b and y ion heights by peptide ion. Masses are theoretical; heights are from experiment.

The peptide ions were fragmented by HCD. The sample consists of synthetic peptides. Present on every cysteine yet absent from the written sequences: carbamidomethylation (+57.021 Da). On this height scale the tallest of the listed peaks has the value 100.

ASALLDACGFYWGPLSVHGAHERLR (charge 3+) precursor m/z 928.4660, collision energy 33
	m/z=159.076; h=16.7; ann=b(2)
	m/z=175.119; h=45.8; ann=y(1)
	m/z=230.114; h=31.9; ann=b(3)
	m/z=288.203; h=11.1; ann=y(2)
	m/z=343.198; h=26.4; ann=b(4)
	m/z=419.736; h=8.3; ann=y(7)++
	m/z=444.304; h=16.7; ann=y(3)
	m/z=456.282; h=8.3; ann=b(5)
	m/z=488.265; h=12.5; ann=y(8)++
	m/z=581.315; h=11.1; ann=y(10)++
	m/z=686.384; h=15.3; ann=y(12)++
	m/z=714.895; h=38.9; ann=y(13)++
	m/z=807.934; h=29.2; ann=y(14)++
	m/z=838.464; h=11.1; ann=y(7)
	m/z=889.466; h=33.3; ann=y(15)++
	m/z=991.511; h=55.6; ann=y(17)++
	m/z=1071.526; h=47.2; ann=y(18)++
	m/z=1107.045; h=83.3; ann=y(19)++
	m/z=1164.558; h=100.0; ann=y(20)++
	m/z=1221.100; h=47.2; ann=y(21)++
	m/z=1313.161; h=9.7; ann=y(23)++

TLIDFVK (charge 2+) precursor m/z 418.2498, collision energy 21
	m/z=147.113; h=2.0; ann=y(1)
	m/z=215.139; h=35.0; ann=b(2)
	m/z=246.181; h=2.0; ann=y(2)
	m/z=311.184; h=1.0; ann=y(5)++
	m/z=328.223; h=1.0; ann=b(3)
	m/z=367.726; h=3.0; ann=y(6)++
	m/z=393.250; h=4.0; ann=y(3)
	m/z=508.277; h=12.0; ann=y(4)
	m/z=621.361; h=100.0; ann=y(5)
	m/z=734.445; h=6.0; ann=y(6)

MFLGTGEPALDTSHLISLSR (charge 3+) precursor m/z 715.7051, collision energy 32
	m/z=175.119; h=5.0; ann=y(1)
	m/z=262.151; h=9.0; ann=y(2)
	m/z=279.116; h=55.0; ann=b(2)
	m/z=375.235; h=5.0; ann=y(3)
	m/z=392.200; h=8.0; ann=b(3)
	m/z=413.251; h=2.0; ann=y(7)++
	m/z=449.222; h=2.0; ann=b(4)
	m/z=462.267; h=18.0; ann=y(4)
	m/z=507.291; h=3.0; ann=y(9)++
	m/z=564.804; h=3.0; ann=y(10)++
	m/z=575.351; h=17.0; ann=y(5)
	m/z=621.346; h=9.0; ann=y(11)++
	m/z=656.865; h=6.0; ann=y(12)++
	m/z=688.435; h=13.0; ann=y(6)
	m/z=705.391; h=100.0; ann=y(13)++
	m/z=769.912; h=1.0; ann=y(14)++
	m/z=798.423; h=13.0; ann=y(15)++
	m/z=825.494; h=12.0; ann=y(7)
	m/z=848.947; h=9.0; ann=y(16)++
	m/z=877.458; h=20.0; ann=y(17)++
	m/z=912.526; h=10.0; ann=y(8)
	m/z=934.000; h=13.0; ann=y(18)++
	m/z=1013.574; h=20.0; ann=y(9)
	m/z=1128.601; h=29.0; ann=y(10)
	m/z=1241.685; h=11.0; ann=y(11)
	m/z=1312.722; h=7.0; ann=y(12)
	m/z=1409.775; h=30.0; ann=y(13)

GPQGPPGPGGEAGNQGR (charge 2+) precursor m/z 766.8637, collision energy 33
	m/z=155.081; h=8.0; ann=b(2)
	m/z=175.119; h=1.0; ann=y(1)
	m/z=232.140; h=3.0; ann=y(2)
	m/z=283.140; h=5.0; ann=b(3)
	m/z=340.162; h=8.0; ann=b(4)
	m/z=360.199; h=2.0; ann=y(3)
	m/z=437.214; h=4.0; ann=b(5)
	m/z=471.723; h=4.0; ann=y(10)++
	m/z=474.242; h=1.0; ann=y(4)
	m/z=500.234; h=2.0; ann=y(11)++
	m/z=531.263; h=5.0; ann=y(5)
	m/z=534.267; h=2.0; ann=b(6)
	m/z=548.760; h=12.0; ann=y(12)++
	m/z=591.289; h=4.0; ann=b(7)
	m/z=597.286; h=100.0; ann=y(13)++
	m/z=602.300; h=8.0; ann=y(6)
	m/z=625.797; h=14.0; ann=y(14)++
	m/z=731.343; h=2.0; ann=y(7)
	m/z=738.353; h=5.0; ann=y(16)++
	m/z=788.365; h=4.0; ann=y(8)
	m/z=845.386; h=3.0; ann=y(9)
	m/z=931.427; h=1.0; ann=b(11)
	m/z=942.439; h=20.0; ann=y(10)
	m/z=999.460; h=12.0; ann=y(11)
	m/z=1096.513; h=34.0; ann=y(12)
	m/z=1193.566; h=15.0; ann=y(13)
	m/z=1250.587; h=19.0; ann=y(14)
	m/z=1378.646; h=3.0; ann=y(15)

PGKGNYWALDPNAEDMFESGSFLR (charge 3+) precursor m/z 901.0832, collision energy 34
	m/z=155.081; h=11.0; ann=b(2)
	m/z=175.119; h=53.0; ann=y(1)
	m/z=283.176; h=26.0; ann=b(3)
	m/z=288.203; h=11.0; ann=y(2)
	m/z=340.198; h=6.0; ann=b(4)
	m/z=437.714; h=6.0; ann=b(8)++
	m/z=454.241; h=11.0; ann=b(5)
	m/z=579.325; h=28.0; ann=y(5)
	m/z=617.304; h=33.0; ann=b(6)
	m/z=666.357; h=100.0; ann=y(6)
	m/z=757.357; h=7.0; ann=b(14)++
	m/z=795.400; h=89.0; ann=y(7)
	m/z=803.383; h=27.0; ann=b(7)
	m/z=814.871; h=8.0; ann=b(15)++
	m/z=874.421; h=35.0; ann=b(8)
	m/z=942.468; h=95.0; ann=y(8)
	m/z=987.505; h=14.0; ann=b(9)
	m/z=1073.508; h=51.0; ann=y(9)
	m/z=1102.532; h=48.0; ann=b(10)
	m/z=1188.535; h=65.0; ann=y(10)
	m/z=1317.578; h=35.0; ann=y(11)
	m/z=1388.615; h=22.0; ann=y(12)
	m/z=1502.658; h=8.0; ann=y(13)
	m/z=1599.711; h=12.0; ann=y(14)

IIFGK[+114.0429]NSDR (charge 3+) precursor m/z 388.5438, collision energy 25
	m/z=175.119; h=11.0; ann=y(1)
	m/z=227.175; h=22.0; ann=b(2)
	m/z=290.146; h=6.0; ann=y(2)
	m/z=367.183; h=20.0; ann=y(5)++
	m/z=377.178; h=15.0; ann=y(3)
	m/z=395.694; h=21.0; ann=y(6)++
	m/z=469.228; h=100.0; ann=y(7)++
	m/z=491.221; h=40.0; ann=y(4)
	m/z=525.770; h=14.0; ann=y(8)++
	m/z=733.359; h=16.0; ann=y(5)
	m/z=790.380; h=35.0; ann=y(6)
	m/z=937.449; h=5.0; ann=y(7)

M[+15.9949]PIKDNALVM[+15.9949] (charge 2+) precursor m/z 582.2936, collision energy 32
	m/z=166.053; h=100.0; ann=y(1)
	m/z=245.095; h=6.0; ann=b(2)
	m/z=265.122; h=55.0; ann=y(2)
	m/z=358.180; h=13.0; ann=b(3)
	m/z=378.206; h=2.0; ann=y(3)
	m/z=393.694; h=4.0; ann=b(7)++
	m/z=450.236; h=5.0; ann=b(8)++
	m/z=486.274; h=3.0; ann=b(4)
	m/z=499.771; h=1.0; ann=b(9)++
	m/z=601.301; h=2.0; ann=b(5)
	m/z=715.344; h=3.0; ann=b(6)
	m/z=786.381; h=26.0; ann=b(7)
	m/z=806.408; h=3.0; ann=y(7)
	m/z=899.466; h=27.0; ann=b(8)
	m/z=998.534; h=9.0; ann=b(9)
	m/z=1016.544; h=3.0; ann=y(9)

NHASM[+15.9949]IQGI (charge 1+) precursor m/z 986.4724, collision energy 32
	m/z=252.109; h=100.0; ann=b(2)
	m/z=317.182; h=11.0; ann=y(3)
	m/z=323.146; h=98.0; ann=b(3)
	m/z=410.178; h=58.0; ann=b(4)
	m/z=430.266; h=5.0; ann=y(4)
	m/z=557.214; h=73.0; ann=b(5)
	m/z=664.333; h=6.0; ann=y(6)
	m/z=670.298; h=45.0; ann=b(6)
	m/z=798.356; h=34.0; ann=b(7)
	m/z=855.378; h=15.0; ann=b(8)
	m/z=872.429; h=11.0; ann=y(8)

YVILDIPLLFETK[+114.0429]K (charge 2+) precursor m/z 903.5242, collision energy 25
	m/z=147.113; h=4.0; ann=y(1)
	m/z=263.139; h=17.0; ann=b(2)
	m/z=376.223; h=19.0; ann=b(3)
	m/z=489.307; h=6.0; ann=b(4)
	m/z=604.334; h=31.0; ann=b(5)
	m/z=619.341; h=5.0; ann=y(4)
	m/z=715.916; h=4.0; ann=y(11)++
	m/z=717.418; h=18.0; ann=b(6)
	m/z=766.409; h=5.0; ann=y(5)
	m/z=772.458; h=17.0; ann=y(12)++
	m/z=1089.630; h=100.0; ann=y(8)
	m/z=1202.714; h=11.0; ann=y(9)
	m/z=1317.741; h=23.0; ann=y(10)
	m/z=1430.825; h=16.0; ann=y(11)
	m/z=1543.909; h=5.0; ann=y(12)

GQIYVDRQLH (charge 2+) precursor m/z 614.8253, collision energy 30
	m/z=156.077; h=83.0; ann=y(1)
	m/z=186.087; h=100.0; ann=b(2)
	m/z=269.161; h=10.0; ann=y(2)
	m/z=299.171; h=31.0; ann=b(3)
	m/z=462.235; h=8.0; ann=b(4)
	m/z=465.743; h=26.0; ann=y(7)++
	m/z=522.285; h=36.0; ann=y(8)++
	m/z=553.320; h=10.0; ann=y(4)
	m/z=668.347; h=20.0; ann=y(5)
	m/z=767.416; h=34.0; ann=y(6)
	m/z=930.479; h=64.0; ann=y(7)
	m/z=960.490; h=12.0; ann=b(8)
	m/z=1043.563; h=38.0; ann=y(8)
	m/z=1073.574; h=32.0; ann=b(9)